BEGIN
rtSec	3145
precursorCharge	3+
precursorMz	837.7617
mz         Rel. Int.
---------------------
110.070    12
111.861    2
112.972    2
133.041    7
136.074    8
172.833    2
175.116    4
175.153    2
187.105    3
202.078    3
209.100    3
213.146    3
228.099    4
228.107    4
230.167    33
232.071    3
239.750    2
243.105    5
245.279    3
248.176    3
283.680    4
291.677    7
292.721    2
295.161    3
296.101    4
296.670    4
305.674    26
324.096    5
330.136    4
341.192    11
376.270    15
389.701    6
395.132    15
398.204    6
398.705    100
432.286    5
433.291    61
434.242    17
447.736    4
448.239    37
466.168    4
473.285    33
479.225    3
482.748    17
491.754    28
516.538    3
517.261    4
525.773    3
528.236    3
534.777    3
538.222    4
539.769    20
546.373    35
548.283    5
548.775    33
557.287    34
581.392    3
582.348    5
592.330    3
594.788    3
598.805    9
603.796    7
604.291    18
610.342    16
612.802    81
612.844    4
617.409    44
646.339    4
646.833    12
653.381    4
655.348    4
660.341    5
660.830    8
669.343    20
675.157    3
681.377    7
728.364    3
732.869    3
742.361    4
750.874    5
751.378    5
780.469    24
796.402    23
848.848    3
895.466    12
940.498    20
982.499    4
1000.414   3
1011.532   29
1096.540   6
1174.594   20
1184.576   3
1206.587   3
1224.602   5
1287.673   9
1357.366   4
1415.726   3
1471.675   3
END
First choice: K(+229.16)DHADVSNQLYAC(+57.02)YAIGK(+229.16)
P(correct): 0.85
Competing matches: (+229.16)-KDHADVSNQLYAC(+57.02)YAIGK(+229.16) - 0.15
Positional isomers that this scan does not fully resolve.
Molecular formula: C105[13C]8H177N27[15N]2O33S
Calculated mass: 2510.2993 Da
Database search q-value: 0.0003
Species: Mus musculus
Precursor neutral mass: 2510.263 Da
Order not fixed by the main ion series: K1-D2
Fragment annotation (top candidate): 110.07 is imm H; 133.04 is imm C(cam); 136.07 is imm Y; 187.11 is int VS; 202.08 is int SN; 209.10 is int HA; 230.17 is whole tag; 232.07 is int AC(+57.02); 243.11 is int NQ; 296.10 is int C(+57.02)Y-CO; 296.67 is b3-H2O++; 305.67 is b3++; 324.10 is int C(+57.02)Y; 330.14 is int SNQ; 341.19 is b4++; 376.27 is y1; 389.70 is b5-H2O++; 395.13 is int YAC(+57.02); 398.71 is b5++; 433.29 is y2; 448.24 is b6++; 466.17 is int AC(+57.02)YA; 473.29 is b2; 482.75 is b7-H2O++; 491.75 is b7++; 539.77 is b8-H2O++; 546.37 is y3; 548.78 is b8++; 582.35 is a3; 592.33 is b3-H2O; 603.80 is b9-H2O++; 604.29 is b9-NH3++; 610.34 is b3; 612.80 is b9++; 617.41 is y4; 653.38 is a4; 660.34 is b10-H2O++; 660.83 is b10-NH3++; 669.34 is b10++; 681.38 is b4; 742.36 is b11-NH3++; 750.87 is b11++; 751.38 is b11++ iso1; 780.47 is y5; 796.40 is b5; 895.47 is b6; 940.50 is y6; 982.50 is b7; 1011.53 is y7; 1096.54 is b8; 1174.59 is y8; 1206.59 is b9-H2O; 1224.60 is b9; 1287.67 is y9; 1415.73 is y10

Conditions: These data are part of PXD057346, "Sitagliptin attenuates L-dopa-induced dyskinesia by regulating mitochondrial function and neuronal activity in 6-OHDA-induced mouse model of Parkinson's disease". Species of origin: Mus musculus. Recorded for this sample: run type: fraction series; material: striatum; mixed conditions: vehicle + L-dopa and sitagliptin + L-dopa; fraction: fraction 01. Proteolysis was carried out with trypsin. Fragmentation: HCD; instrument: Orbitrap Exploris 240.